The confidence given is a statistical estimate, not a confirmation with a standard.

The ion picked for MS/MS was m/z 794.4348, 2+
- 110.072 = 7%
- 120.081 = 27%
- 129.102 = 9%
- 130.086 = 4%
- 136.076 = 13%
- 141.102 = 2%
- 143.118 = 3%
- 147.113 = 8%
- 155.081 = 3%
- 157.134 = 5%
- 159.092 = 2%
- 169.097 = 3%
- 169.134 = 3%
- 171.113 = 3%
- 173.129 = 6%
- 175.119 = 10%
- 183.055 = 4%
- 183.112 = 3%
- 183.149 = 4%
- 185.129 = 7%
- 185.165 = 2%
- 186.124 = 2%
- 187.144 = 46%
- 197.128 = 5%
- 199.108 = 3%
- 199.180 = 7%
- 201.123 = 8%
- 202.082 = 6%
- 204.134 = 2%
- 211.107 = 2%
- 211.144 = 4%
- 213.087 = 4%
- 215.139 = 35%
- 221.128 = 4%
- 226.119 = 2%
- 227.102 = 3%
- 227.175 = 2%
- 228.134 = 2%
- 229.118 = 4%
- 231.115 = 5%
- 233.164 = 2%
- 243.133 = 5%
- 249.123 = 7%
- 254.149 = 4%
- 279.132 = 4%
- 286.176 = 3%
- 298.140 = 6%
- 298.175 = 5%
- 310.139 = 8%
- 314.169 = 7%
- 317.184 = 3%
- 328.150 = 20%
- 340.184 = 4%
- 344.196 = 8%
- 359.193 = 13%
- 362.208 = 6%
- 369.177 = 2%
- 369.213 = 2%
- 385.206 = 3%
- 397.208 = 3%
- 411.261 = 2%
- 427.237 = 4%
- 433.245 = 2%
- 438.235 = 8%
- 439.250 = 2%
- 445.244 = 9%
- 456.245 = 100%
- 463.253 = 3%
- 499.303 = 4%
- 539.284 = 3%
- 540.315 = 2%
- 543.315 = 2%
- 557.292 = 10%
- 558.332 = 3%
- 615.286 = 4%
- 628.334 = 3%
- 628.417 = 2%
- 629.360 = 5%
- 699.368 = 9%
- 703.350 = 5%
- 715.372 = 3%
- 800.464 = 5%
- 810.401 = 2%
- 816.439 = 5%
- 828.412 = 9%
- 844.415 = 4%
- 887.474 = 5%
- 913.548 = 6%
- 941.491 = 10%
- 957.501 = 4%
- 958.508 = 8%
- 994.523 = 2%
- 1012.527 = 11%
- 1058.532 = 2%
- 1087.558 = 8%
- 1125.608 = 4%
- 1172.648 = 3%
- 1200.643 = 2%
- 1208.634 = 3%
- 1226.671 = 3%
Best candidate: TLFTLALEAATPPDK 99%
Formula: C73H118N16O23 | Monoisotopic mass: 1586.8556 Da | Precursor neutral mass: 1586.855 Da | Order not fixed by the main ion series: T1-L2, P13-D14
Annotation: [(456.245, "y4"), (187.144, "a2"), (215.139, "b2"), (120.081, "immonium F"), (359.193, "y3"), (1012.527, "y10"), (557.292, "y5"), (941.491, "y9"), (699.368, "y7"), (828.412, "y8"), (129.102, "y1-H2O"), (445.244, "b4-H2O"), (147.113, "y1"), (310.139, "internal-PPD"), (344.196, "b3-H2O"), (438.235, "y4-H2O"), (314.169, "internal-ALE"), (185.129, "internal-LA"), (249.123, "internal-FT"), (362.208, "b3"), (197.128, "b2-H2O"), (243.133, "internal-LE"), (629.360, "b6-H2O"), (231.115, "internal-FT-H2O"), (157.134, "internal-LA-CO"), (130.086, "y1-NH3"), (213.087, "internal-PD"), (1125.608, "y11"), (221.128, "internal-FT-CO"), (199.108, "internal-TP"), (171.113, "internal-TP-CO"), (463.253, "b4"), (558.332, "b5-H2O"), (385.206, "internal-ALEA"), (286.176, "internal-TLA"), (539.284, "y5-H2O"), (1226.671, "y12"), (1208.634, "y12-H2O"), (628.334, "y6"), (433.245, "internal-FTLA"), (810.401, "y8-H2O"), (994.523, "y10-H2O")]

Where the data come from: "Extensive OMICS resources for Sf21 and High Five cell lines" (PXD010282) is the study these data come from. The study's record names Spodoptera frugiperda and Trichoplusia ni. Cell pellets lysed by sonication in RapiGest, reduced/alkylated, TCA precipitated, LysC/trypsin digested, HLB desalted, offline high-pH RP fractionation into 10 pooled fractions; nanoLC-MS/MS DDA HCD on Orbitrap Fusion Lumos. Digestion: trypsin. Charge deconvolution was applied to those fragments whose charge was readable.